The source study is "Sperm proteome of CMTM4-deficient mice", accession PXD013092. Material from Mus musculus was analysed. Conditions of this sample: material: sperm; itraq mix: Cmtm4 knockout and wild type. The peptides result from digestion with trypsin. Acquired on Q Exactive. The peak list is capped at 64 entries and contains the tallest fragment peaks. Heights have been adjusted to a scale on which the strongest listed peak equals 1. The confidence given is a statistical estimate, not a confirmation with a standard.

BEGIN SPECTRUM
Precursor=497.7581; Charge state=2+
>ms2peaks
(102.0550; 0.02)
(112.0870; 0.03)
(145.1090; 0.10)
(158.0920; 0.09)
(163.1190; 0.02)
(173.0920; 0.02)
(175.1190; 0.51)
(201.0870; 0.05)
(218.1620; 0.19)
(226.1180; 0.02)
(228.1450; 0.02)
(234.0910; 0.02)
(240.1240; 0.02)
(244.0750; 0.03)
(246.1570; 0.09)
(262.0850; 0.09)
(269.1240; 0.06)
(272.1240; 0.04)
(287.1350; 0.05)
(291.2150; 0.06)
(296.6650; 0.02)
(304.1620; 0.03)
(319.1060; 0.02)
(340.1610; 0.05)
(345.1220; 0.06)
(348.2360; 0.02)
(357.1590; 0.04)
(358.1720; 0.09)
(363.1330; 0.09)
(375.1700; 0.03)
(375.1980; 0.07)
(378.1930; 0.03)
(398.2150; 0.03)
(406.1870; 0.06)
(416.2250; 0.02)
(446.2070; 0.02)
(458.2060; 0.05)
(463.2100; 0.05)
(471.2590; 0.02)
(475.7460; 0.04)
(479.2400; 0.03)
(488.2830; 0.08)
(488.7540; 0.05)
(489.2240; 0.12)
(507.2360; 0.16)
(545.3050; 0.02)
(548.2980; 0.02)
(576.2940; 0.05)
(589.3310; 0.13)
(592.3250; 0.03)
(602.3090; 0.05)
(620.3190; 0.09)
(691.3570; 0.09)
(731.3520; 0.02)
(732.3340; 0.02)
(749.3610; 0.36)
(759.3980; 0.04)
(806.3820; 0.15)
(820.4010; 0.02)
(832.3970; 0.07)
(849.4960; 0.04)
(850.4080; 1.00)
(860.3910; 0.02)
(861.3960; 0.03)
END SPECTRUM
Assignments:
  175.1190 y1 +R
  304.1620 y2 +E
  375.1980 y3 +A
  488.2830 y4 +I
  589.3310 y5 +T
  749.3610 y6 +C[+57.0215]
  246.1570 b1 +[+144.1021]-T
  406.1870 b2 +C[+57.0215]
  507.2360 b3 +T
  620.3190 b4 +I
  691.3570 b5 +A
  820.4010 b6 +E
  158.0920 y1-NH3
  287.1350 y2-NH3
  358.1720 y3-NH3
  471.2590 y4-NH3
  731.3520 y6-H2O
  732.3340 y6-NH3
  489.2240 b3-H2O
  602.3090 b4-H2O
  218.1620 a1
  378.1930 a2
  479.2400 a3
  592.3250 a4
  488.7540 precursor-H2O++
  173.0920 internal AE-CO
  201.0870 internal AE
  234.0910 internal C[+57.0215]T-CO
  244.0750 internal C[+57.0215]T-H2O
  262.0850 internal C[+57.0215]T
  357.1590 internal C[+57.0215]TI-H2O
  375.1700 internal C[+57.0215]TI
  446.2070 internal C[+57.0215]TIA
  102.0550 imm E
  112.0870 imm R-NH3
  145.1090 tag ion
Putative peptide: [+144.1021]-TC[+57.0215]TIAER (99%)
PTMs: an iTRAQ 4-plex tag on the N-terminus and carbamidomethylation on C2 | Formula: C37[13C]3H71N12[15N]O14S | Calculated monoisotopic mass: 993.5035 Da | Precursor error: -1.9 ppm | Intensity explained: 58% | From protein: A disintegrin and metallopeptidase domain 3 (Adam3, F8VQ03) | Protein positions: 446-452 | Stretches of unproven order: none